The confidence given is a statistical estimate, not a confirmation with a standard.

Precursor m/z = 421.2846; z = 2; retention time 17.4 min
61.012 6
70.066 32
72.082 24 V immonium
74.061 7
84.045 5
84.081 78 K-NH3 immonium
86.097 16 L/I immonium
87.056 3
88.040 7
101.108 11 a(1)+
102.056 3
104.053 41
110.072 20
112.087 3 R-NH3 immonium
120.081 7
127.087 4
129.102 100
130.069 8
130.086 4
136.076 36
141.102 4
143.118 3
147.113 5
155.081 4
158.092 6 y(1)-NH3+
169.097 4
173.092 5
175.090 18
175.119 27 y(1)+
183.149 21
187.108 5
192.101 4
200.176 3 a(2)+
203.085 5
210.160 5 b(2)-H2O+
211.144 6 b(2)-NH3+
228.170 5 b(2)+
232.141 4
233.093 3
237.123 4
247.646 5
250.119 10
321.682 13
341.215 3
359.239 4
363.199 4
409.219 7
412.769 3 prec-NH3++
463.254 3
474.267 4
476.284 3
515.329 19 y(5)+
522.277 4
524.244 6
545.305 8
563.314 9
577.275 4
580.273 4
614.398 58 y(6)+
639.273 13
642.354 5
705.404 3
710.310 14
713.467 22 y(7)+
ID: KVVGALVR
Match confidence: 99%
Modified residues: none
Chemical formula: C38H72N12O9
Monoisotopic mass: 840.5545 Da
Error: +0.1 ppm
Share of listed intensity explained: 37%
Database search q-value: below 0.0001
Source protein: Adventurous gliding motility protein AgmK (agmK, Q1D2V1)
Taxon: Myxococcus xanthus
Observed mass: 840.555 Da
Another precursor seems to contribute: MADDSFR, 2+, precursor 421.18. Ions: b(2)+ at 203.085 | y(3)+ at 409.219 | y(4)+ at 524.244 | y(5)+ at 639.273 | y(6)+ at 710.310

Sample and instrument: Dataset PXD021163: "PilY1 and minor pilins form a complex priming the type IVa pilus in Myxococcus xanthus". Derived from Myxococcus xanthus DK 1622. Experimental condition: strain: DK1622 derivative. The digesting enzyme was trypsin. Acquired on Q Exactive.